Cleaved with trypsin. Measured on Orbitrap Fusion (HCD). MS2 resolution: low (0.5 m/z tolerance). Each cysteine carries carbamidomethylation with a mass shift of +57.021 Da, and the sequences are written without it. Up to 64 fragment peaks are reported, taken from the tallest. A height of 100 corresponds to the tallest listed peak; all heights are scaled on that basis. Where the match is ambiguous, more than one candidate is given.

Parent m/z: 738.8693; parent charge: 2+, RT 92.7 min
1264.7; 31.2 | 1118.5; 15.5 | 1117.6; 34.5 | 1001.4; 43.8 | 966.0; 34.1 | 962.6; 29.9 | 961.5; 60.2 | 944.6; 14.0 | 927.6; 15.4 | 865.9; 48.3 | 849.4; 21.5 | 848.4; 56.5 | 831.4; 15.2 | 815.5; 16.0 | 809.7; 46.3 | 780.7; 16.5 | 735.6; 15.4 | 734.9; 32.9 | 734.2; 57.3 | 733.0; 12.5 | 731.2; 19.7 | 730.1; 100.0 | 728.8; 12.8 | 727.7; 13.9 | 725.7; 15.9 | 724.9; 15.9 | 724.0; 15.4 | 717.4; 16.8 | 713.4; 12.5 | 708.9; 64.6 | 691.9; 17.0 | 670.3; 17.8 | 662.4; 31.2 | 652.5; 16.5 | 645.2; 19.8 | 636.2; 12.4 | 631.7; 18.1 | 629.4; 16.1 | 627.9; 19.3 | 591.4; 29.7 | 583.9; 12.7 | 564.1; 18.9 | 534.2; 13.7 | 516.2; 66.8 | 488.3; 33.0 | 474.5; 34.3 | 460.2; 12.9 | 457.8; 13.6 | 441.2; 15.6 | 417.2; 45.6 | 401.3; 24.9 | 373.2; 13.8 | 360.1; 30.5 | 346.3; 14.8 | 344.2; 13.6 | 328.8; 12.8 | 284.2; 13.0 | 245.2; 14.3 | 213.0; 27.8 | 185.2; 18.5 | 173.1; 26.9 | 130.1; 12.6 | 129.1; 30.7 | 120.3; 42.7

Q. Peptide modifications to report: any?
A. Modifications to report: none.

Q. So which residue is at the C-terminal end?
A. That is lysine (K).

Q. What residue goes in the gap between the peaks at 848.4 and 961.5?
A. Observed 113.1, residue mass 113.1, matched to leucine or isoleucine (L/I).

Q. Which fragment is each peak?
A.
120.3  immonium F
129.1  y1-H2O
185.2  a2
213.0  b2
346.3  y3
360.1  b3
417.2  b4
460.2  y4
516.2  b5
591.4  y5
629.4  b6
662.4  y6
730.1  precursor-H2O(2+)
815.5  b7
831.4  y7-NH3
848.4  y7
849.4  y7+i
961.5  y8
962.6  y8+i
1117.6  y10
1118.5  y10+i
1264.7  y11

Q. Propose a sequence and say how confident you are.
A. DPFGVIWAMNQAK
Confidence: 99%

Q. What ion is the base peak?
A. Peak m/z 730.1 -> precursor-H2O(2+): the whole peptide after loss of water.

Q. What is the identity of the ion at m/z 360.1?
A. You are looking at b3 at m/z 360.1, which corresponds to the first 3 residues (DPF), charge 1+.